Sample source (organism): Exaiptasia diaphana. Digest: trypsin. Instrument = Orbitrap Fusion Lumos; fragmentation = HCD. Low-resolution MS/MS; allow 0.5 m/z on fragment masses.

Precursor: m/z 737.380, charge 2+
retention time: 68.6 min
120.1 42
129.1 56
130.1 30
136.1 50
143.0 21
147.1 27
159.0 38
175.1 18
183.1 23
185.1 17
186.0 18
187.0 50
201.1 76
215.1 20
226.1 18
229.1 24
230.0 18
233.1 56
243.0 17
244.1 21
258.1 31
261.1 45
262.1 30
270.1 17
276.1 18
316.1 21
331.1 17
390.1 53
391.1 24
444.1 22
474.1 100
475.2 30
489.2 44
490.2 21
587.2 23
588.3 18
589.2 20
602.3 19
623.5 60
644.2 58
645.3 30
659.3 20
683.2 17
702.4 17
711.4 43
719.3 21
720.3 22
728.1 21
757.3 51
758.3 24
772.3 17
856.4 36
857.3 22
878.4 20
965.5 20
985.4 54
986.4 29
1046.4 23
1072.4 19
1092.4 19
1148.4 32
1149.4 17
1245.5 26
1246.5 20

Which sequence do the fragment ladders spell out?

The precursor appears at m/z 737.380 with charge 2+; its neutral mass is 1472.745 Da.

y series (read from the C-terminus; start 19.018, water plus a proton):
y1 147.1: +128.1 = K/Q
y2 262.1: +115.0 = D
y4 474.1: +212.0 = perhaps D + P, or L/I + V (order unknown)
y5 587.2: +113.1 = L/I
y6 644.2: +57.0 = G
y7 757.3: +113.1 = L/I
y8 856.4: +99.1 = V
y9 985.4: +129.0 = E
y10 1148.4: +163.0 = Y
y11 1245.5: +97.1 = P
Interval from the last y ion to the full peptide (MH+): 228.3 = perhaps D + L/I, or E + V, or M + P, or N + N (order unknown)

With a proton (1.007) as the starting point, the b ladder from the N-terminus reads:
b2 229.1: +228.1 = perhaps D + L/I, or E + V, or M + P, or N + N (order unknown)
b4 489.2: +260.1 = perhaps E + M, or F + L/I, or L/I + M(+15.99), or P + Y (order unknown)

The steps fix [228.1 Da]PYEVLGL[212.0 Da]D(K/Q), where a mass stands for residues that they leave open. Read L as L or I.

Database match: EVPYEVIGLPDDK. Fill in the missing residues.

EV weighs 228.111, for the gap of 228.1.
PD weighs 212.080, for the gap of 212.0.
Peptide mass: 1472.740 Da (calculated).

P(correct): 99%
Fragment ions:
147.1  y1
262.1  y2
474.1  y4
587.2  y5
644.2  y6
757.3  y7
856.4  y8
985.4  y9
1148.4  y10
1245.5  y11
623.5  y11²⁺
229.1  b2
489.2  b4
129.1  y1-H2O
244.1  y2-H2O
201.1  a2
136.1  immonium Y
475.2  y4+i
645.3  y6+i
758.3  y7+i
857.3  y8+i
986.4  y9+i
1149.4  y10+i
1246.5  y11+i